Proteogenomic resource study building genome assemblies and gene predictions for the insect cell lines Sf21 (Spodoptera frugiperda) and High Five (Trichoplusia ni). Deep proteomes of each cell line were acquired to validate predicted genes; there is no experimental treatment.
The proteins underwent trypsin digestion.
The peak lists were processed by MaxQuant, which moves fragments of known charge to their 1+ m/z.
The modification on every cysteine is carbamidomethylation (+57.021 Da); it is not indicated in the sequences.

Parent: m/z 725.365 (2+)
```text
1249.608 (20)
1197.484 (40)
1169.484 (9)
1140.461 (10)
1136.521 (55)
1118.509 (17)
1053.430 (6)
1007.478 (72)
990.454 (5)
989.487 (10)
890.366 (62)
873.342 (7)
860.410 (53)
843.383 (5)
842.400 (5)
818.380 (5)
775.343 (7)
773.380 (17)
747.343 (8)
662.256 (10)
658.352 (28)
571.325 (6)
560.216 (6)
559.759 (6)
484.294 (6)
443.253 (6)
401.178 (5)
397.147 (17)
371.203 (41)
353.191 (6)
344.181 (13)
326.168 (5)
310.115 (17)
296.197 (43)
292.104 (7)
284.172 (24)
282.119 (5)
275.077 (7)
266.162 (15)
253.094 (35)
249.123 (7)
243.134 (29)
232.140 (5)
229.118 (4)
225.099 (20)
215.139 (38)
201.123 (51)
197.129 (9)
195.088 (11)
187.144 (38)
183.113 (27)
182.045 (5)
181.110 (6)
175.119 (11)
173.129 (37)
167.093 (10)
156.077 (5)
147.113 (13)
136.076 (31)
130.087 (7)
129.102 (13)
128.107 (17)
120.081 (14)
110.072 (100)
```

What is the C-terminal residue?
Lysine, K.

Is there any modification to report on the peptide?
No reportable modification.

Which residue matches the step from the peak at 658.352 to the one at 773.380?
The interval measures 115.028 and matches aspartate (D), residue mass 115.027.

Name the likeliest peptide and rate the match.
VTIEFSDSSISHK [confident]

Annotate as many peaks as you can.
110.07 imm. H
120.08 imm. F
129.10 y1-H2O
130.09 y1-NH3
147.11 y1
173.13 a2
183.11 b2-H2O
187.14 int(TI-CO)
197.13 int(TI-H2O)
201.12 b2
215.14 int(TI)
225.10 int(SH)
243.13 int(IE)
266.16 y2-H2O
284.17 y2
296.20 b3-H2O
344.18 int(TIE)
353.19 y3-H2O
371.20 y3
443.25 b4
559.76 y10-H2O++
571.33 y5
658.35 y6
773.38 y7
842.40 y8-H2O
843.38 y8-NH3
860.41 y8
990.45 y9-NH3
1007.48 y9
1118.51 y10-H2O
1136.52 y10
1249.61 y11

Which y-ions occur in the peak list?
y1, y2, y3, y5, y6, y7, y8, y9, y10 and y11.